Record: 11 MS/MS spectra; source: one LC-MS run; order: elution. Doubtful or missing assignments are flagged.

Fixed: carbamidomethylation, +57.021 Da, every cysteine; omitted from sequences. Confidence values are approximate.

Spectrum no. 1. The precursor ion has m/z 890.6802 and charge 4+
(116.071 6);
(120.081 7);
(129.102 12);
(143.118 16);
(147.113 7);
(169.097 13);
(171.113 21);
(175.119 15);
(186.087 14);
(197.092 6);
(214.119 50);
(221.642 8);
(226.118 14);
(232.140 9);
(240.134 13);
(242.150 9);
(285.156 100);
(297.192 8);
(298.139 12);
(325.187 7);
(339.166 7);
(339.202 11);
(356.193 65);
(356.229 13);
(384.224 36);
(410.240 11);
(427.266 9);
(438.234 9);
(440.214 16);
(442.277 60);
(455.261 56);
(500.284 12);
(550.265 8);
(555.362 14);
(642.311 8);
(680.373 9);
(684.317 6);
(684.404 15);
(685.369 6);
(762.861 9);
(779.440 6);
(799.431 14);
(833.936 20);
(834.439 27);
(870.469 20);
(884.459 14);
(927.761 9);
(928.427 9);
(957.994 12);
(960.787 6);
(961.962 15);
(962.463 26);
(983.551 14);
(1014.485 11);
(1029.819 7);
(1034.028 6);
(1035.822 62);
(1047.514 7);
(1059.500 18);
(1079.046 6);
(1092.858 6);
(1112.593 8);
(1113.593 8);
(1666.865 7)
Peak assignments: y1 = 175.119, y2 = 232.140, y4 = 442.277, y4(2+) = 221.642, y5 = 555.362, y6 = 684.404, y7 = 799.431, y8 = 870.469, y9 = 983.551, y10 = 1112.593, y12(2+) = 685.369, y15 = 1666.865, y15(2+) = 833.936, y16(2+) = 884.459, y17(2+) = 957.994, y19(2+) = 1079.046, y24(3+) = 927.761, y25(3+) = 960.787, y28(3+) = 1035.822, y29(3+) = 1059.500, b2 = 214.119, b3 = 285.156, b4 = 384.224, b5 = 455.261, b8 = 680.373, b9 = 779.440, b2-NH3 = 197.092, b5-NH3 = 438.234, a4 = 356.229, a5 = 427.266, internal-AV-CO = 143.118, internal-AP = 169.097, internal-AV = 171.113, internal-NA = 186.087, internal-APG = 226.118, internal-AVA = 242.150, internal-PAE = 298.139, internal-VAPG = 325.187, internal-AVAP = 339.202, internal-NAVA = 356.193, internal-PGAVD = 440.214, internal-PAEKEE = 684.317, Imm-F = 120.081, y15(2+) iso1 = 834.439, y10 iso1 = 1113.593
Best candidate: VNAVAPGAVDTNM[Oxidation]M[Oxidation]NQFTPAEKEEIADEIPIGR
Conf.: 0.99

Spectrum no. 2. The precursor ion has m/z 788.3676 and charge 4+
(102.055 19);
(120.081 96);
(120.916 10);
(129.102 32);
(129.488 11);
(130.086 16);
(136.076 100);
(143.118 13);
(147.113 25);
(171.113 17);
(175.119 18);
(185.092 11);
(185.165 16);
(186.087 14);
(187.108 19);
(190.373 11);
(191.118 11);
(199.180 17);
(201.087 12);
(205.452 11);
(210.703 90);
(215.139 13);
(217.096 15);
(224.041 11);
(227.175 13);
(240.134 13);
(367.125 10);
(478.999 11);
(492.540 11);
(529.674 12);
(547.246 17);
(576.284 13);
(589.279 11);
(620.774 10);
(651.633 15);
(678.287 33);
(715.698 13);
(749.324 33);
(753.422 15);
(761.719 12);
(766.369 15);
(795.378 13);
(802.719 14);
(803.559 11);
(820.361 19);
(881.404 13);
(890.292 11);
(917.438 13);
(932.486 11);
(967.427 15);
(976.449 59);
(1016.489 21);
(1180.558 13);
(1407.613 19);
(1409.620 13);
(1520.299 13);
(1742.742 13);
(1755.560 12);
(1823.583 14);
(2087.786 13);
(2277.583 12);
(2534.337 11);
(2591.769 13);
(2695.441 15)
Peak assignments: y1 = 175.119, y4 = 547.246, y5 = 678.287, y6 = 749.324, y7 = 820.361, y8 = 967.427, y12 = 1407.613, y17(2+) = 976.449, b2 = 171.113, b13-H2O = 1409.620, a2 = 143.118, Imm-E = 102.055, Imm-F = 120.081, Imm-Y = 136.076
Best candidate: IGCM[Oxidation]IAATTTYPMTSKPEDVFAAMENER
Conf.: 0.90

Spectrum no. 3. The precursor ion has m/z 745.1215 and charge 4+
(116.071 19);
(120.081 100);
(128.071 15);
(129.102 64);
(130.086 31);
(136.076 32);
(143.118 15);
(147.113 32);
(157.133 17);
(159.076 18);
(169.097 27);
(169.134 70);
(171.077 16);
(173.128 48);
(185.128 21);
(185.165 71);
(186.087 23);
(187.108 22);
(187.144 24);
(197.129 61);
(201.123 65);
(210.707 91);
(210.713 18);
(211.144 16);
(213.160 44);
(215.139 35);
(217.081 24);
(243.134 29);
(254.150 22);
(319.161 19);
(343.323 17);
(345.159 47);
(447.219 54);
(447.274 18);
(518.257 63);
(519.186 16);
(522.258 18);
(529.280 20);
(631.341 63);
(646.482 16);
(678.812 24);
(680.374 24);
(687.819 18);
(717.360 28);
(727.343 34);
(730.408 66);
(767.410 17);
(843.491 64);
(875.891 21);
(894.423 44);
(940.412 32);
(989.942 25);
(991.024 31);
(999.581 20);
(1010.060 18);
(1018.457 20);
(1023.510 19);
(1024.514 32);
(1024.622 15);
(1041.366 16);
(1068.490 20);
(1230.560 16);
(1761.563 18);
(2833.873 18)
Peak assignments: y1 = 147.113, y3 = 319.161, y5 = 447.219, y6 = 518.257, y7 = 631.341, y8 = 730.408, y9 = 843.491, y11 = 999.581, b2 = 201.123, b17(2+) = 940.412, b18(2+) = 989.942, b19(2+) = 1018.457, y1-H2O = 129.102, y1-NH3 = 130.086, b3-H2O = 254.150, a2 = 173.128, internal-GAG = 186.087, Imm-F = 120.081
Best candidate: TVAEM[Oxidation]IDAFADARDDQNVGVIVLAGAGDK
Conf.: 0.90

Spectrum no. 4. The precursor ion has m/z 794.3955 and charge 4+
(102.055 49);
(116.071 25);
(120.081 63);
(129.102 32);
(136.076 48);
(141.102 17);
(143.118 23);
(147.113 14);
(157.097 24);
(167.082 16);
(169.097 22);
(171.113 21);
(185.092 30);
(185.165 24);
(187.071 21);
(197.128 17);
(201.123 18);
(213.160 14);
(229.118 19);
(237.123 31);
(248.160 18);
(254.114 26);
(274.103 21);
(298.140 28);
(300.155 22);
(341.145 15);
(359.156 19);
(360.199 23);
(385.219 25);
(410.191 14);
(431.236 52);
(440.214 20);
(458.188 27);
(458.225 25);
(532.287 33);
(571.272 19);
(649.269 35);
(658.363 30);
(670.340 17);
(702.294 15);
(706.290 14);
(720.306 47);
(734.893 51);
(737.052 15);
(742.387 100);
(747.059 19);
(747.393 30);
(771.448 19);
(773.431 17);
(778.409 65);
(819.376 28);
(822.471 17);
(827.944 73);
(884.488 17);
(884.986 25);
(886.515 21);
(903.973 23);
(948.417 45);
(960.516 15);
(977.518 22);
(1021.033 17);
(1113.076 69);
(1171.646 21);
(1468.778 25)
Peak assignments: y1 = 147.113, y2 = 248.160, y3 = 385.219, y4 = 532.287, y6 = 773.431, y7 = 886.515, y10 = 1171.646, y13 = 1468.778, y13(2+) = 734.893, y14(2+) = 778.409, y15(2+) = 827.944, y16(2+) = 884.488, y18(2+) = 977.518, y19(2+) = 1021.033, y21(2+) = 1113.076, y21(3+) = 742.387, y1-H2O = 129.102, y2-NH3(2+) = 116.071, internal-SGE = 274.103, internal-PAE = 298.140, internal-EGI = 300.155, internal-PSSGE = 458.188, internal-PSSGEI = 571.272, Imm-E = 102.055, Imm-F = 120.081, y16(2+) iso1 = 884.986
Best candidate: M[Oxidation]M[Oxidation]GEGIAVEPSSGEIVSPAEGEVIQIFHTK
Conf.: 0.90

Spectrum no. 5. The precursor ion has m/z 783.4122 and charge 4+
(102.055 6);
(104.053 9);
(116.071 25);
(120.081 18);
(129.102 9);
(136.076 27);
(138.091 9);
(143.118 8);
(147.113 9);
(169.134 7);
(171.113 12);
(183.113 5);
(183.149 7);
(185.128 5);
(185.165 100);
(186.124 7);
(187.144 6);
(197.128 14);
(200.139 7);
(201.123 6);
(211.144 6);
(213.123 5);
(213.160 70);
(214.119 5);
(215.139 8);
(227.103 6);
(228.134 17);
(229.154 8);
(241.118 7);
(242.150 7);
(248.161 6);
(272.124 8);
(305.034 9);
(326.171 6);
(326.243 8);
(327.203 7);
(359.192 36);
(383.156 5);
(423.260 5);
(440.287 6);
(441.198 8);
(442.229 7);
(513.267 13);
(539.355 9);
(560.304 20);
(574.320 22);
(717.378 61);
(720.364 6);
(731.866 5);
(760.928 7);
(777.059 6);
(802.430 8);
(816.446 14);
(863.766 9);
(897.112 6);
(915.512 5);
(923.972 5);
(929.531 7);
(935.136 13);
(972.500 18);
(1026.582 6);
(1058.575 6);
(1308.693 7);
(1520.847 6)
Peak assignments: y1 = 147.113, y7 = 717.378, y7(2+) = 359.192, y8 = 816.446, y9 = 929.531, y10 = 1026.582, b2 = 171.113, b3 = 242.150, b5 = 442.229, b6 = 513.267, y1-H2O = 129.102, y2-H2O = 200.139, y2-NH3 = 201.123, a2 = 143.118, internal-AAE = 272.124, Imm-E = 102.055, Imm-M = 104.053, Imm-Y = 136.076
Best candidate: VAAEAAVTGDYQTALLAMTINPLVPSDTVAK
Conf.: 0.90

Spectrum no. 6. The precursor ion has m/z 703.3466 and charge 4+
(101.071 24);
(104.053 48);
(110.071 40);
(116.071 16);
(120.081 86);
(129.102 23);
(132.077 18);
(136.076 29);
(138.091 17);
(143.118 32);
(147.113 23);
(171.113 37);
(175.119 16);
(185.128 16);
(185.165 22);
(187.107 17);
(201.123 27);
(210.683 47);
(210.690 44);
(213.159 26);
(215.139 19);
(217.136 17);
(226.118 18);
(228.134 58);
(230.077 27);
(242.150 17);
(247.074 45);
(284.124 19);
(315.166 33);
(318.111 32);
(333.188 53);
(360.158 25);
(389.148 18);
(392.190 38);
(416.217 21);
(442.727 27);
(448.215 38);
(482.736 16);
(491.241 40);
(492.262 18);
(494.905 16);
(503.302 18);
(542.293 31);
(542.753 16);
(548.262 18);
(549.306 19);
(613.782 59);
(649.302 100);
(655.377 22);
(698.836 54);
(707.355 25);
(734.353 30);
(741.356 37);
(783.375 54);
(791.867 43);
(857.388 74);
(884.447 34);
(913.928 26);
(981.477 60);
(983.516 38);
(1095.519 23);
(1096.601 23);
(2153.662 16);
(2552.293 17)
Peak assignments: y1 = 175.119, b2 = 228.134, b5 = 542.293, b6 = 655.377, b8 = 884.447, b9 = 983.516, b10 = 1096.601, prec-H2O(4+) = 698.836, internal-AVA = 242.150, internal-TNV = 315.166, internal-MDA = 318.111, internal-IMD = 360.158, Imm-Q = 101.071, Imm-M = 104.053, Imm-H = 110.071
Best candidate: VQTNVLNDVIMDAVAM[Oxidation]NPTPTHNGSR
Conf.: 0.85

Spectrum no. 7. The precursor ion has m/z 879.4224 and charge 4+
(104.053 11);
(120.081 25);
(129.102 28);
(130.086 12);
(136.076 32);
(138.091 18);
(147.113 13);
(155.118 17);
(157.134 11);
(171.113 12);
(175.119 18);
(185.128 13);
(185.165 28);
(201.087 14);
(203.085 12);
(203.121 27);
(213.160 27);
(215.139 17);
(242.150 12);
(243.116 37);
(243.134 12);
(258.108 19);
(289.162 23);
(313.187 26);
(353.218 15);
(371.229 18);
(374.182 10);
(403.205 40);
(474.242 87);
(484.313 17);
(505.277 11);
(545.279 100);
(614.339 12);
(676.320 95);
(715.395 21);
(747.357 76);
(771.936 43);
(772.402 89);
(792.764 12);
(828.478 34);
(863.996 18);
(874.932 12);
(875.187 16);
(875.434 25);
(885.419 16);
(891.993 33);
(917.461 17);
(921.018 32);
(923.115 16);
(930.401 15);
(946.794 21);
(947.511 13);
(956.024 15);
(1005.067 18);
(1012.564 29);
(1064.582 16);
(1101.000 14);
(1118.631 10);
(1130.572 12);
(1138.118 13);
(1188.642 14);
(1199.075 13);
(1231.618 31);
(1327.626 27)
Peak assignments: y1 = 175.119, y3 = 289.162, y4 = 403.205, y5 = 474.242, y6 = 545.279, y7 = 676.320, y8 = 747.357, y8(2+) = 374.182, y10 = 917.461, b2 = 213.160, b4 = 371.229, b5 = 484.313, b4-H2O = 353.218, a2 = 185.165, internal-GLA = 242.150, internal-EGA = 258.108, internal-IAQ = 313.187, Imm-M = 104.053
Best candidate: IVSALTSGEGADLVCEM[Oxidation]SGHPSAIAQGLAMAANGGR
Conf.: 0.90

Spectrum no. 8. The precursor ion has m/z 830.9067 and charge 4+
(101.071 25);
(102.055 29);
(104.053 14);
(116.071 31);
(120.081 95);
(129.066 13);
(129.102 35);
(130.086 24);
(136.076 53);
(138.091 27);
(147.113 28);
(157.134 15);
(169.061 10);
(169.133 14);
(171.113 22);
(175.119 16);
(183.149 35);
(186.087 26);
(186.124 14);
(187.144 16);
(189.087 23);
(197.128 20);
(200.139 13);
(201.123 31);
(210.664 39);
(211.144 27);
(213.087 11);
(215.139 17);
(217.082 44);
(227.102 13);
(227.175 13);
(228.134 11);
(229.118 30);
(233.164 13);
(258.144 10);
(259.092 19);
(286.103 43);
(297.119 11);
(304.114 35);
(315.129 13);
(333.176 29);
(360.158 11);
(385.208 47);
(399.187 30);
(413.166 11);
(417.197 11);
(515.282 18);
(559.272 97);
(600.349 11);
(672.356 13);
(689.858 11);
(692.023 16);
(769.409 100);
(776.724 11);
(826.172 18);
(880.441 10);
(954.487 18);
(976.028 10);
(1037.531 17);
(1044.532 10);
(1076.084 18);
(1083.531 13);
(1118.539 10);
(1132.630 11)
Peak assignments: y1 = 147.113, y3 = 333.176, y5 = 559.272, y6 = 672.356, y7 = 769.409, y7(2+) = 385.208, y9 = 954.487, y10 = 1083.531, b2 = 217.082, b3 = 304.114, b4 = 417.197, y1-H2O = 129.102, y1-NH3 = 130.086, y2-H2O = 258.144, y8-NH3 = 880.441, b3-H2O = 286.103, b4-H2O = 399.187, a2 = 189.087, internal-PV-CO = 169.133, internal-LP-CO = 183.149, internal-GQ = 186.087, internal-PV = 197.128, internal-AK = 200.139, internal-SL = 201.123, internal-LP = 211.144, internal-PD = 213.087, internal-PE = 227.102, internal-NI = 228.134, internal-EE = 259.092, internal-EGQ-H2O = 297.119, internal-EGQ = 315.129, internal-PEGE = 413.166, internal-PVGFAK = 600.349, Imm-Q = 101.071, Imm-E = 102.055, Imm-M = 104.053, Imm-F = 120.081
Best candidate: SESLPVGFAKPDMNIFIM[Oxidation]DEEGQPLPEGEK
Conf.: 0.50
Alternative assignments: SESLPVGFAKPDM[Oxidation]NIFIMDEEGQPLPEGEK (0.40)
The doubt is over which residue is modified.

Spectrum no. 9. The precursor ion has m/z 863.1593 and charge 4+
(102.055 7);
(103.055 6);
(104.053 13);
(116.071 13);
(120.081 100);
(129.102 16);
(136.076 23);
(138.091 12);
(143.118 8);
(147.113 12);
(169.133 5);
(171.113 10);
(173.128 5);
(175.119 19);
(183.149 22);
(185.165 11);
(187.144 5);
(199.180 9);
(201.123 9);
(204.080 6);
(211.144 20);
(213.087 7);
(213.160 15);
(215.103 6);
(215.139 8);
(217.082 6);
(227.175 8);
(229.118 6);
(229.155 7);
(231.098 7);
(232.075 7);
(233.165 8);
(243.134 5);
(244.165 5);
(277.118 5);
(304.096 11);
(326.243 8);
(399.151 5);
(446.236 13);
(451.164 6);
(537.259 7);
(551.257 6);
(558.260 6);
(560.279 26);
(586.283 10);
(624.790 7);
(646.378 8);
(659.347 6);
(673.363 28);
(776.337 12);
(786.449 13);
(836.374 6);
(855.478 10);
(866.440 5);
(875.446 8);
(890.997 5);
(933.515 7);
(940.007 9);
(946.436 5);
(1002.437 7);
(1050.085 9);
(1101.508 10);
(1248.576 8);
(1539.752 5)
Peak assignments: y1 = 175.119, y6 = 659.347, b2 = 231.098, b9 = 1002.437, b10 = 1101.508, b10(2+) = 551.257, b11 = 1248.576, b11(2+) = 624.790, b14(2+) = 776.337, b2-H2O = 213.087, b4-H2O = 399.151, a1 = 102.055, internal-MGD = 304.096, internal-FMGD = 451.164, Imm-M = 104.053, Imm-F = 120.081
Best candidate: ETGEVKDQDVFMGDFPIM[Oxidation]TDTGTFIINGAER
Conf.: 0.50
Alternative assignments: ETGEVKDQDVFM[Oxidation]GDFPIMTDTGTFIINGAER (0.05)
The doubt is over which residue is modified.

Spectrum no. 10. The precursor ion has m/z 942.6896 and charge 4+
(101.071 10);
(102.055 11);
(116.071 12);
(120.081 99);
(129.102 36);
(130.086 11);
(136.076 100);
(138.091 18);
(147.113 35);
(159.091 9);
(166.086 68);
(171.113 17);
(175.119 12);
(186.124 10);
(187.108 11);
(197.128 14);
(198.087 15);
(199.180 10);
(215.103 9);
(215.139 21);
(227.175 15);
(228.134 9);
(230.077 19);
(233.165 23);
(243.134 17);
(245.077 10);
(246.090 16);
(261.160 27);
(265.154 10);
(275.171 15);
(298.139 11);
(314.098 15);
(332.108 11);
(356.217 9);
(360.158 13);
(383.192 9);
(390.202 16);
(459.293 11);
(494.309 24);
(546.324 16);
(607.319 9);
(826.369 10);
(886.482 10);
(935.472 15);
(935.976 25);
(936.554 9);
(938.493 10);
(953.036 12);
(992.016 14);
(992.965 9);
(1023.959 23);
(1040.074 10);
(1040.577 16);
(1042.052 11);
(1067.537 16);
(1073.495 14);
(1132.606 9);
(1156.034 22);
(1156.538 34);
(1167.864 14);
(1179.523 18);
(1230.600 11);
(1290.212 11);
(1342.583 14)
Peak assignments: y1 = 147.113, y2 = 275.171, y2(2+) = 138.091, y4 = 459.293, y5 = 546.324, y8 = 938.493, y9 = 1067.537, y10 = 1230.600, b2 = 230.077, y1-H2O = 129.102, y1-NH3 = 130.086, y5-NH3(2+) = 265.154, Imm-Q = 101.071, Imm-E = 102.055, Imm-Y = 136.076
Best candidate: NDPYALHVNGEIDDVDDITAEQLYETYQSAIQK
Conf.: 0.90

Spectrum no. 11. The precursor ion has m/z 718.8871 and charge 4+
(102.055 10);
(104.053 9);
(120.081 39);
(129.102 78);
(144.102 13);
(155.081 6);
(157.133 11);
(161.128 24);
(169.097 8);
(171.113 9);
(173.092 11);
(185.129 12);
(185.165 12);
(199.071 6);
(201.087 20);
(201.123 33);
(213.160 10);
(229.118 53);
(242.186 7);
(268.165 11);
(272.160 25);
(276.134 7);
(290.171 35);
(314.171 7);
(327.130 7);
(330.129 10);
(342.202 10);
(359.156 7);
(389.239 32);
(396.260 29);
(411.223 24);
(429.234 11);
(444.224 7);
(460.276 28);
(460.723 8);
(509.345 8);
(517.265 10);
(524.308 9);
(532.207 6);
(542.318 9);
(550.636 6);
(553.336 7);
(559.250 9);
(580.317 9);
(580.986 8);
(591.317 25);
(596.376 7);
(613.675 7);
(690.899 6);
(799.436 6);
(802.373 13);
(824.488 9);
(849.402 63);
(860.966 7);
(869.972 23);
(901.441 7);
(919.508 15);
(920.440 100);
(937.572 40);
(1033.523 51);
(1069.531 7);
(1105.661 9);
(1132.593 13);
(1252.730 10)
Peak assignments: b2 = 229.118, b3 = 342.202, b4 = 429.234, b5 = 542.318, b8 = 824.488, b9 = 937.572, b11 = 1105.661, b11(2+) = 553.336, b12 = 1252.730, b13(2+) = 690.899, b17(2+) = 869.972, b18(2+) = 919.508, y1-H2O = 129.102, y15-NH3(2+) = 802.373, b4-H2O = 411.223, b5-H2O = 524.308, b17-H2O(2+) = 860.966, a2 = 201.123, internal-PGL = 268.165, internal-LAE = 314.171, internal-AEE = 330.129, internal-DTAA = 359.156, internal-LKPG = 396.260, internal-PAFQ = 444.224, internal-PAFQD = 559.250, Imm-E = 102.055, Imm-M = 104.053, Imm-F = 120.081
Best candidate: IDLSLKPGLPAFQDTAAVLAEEM[Oxidation]AVEK
Conf.: 0.90

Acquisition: Origin (species): Bacillus subtilis subsp. subtilis str. 168. Recorded for this sample: strain: 168; material: cell debris (insoluble fraction); treatment: in-cell crosslinking with DSSO; fraction: SCX 1, SEC 6. Cleaved with trypsin. Note that the instrument was Q Exactive HF.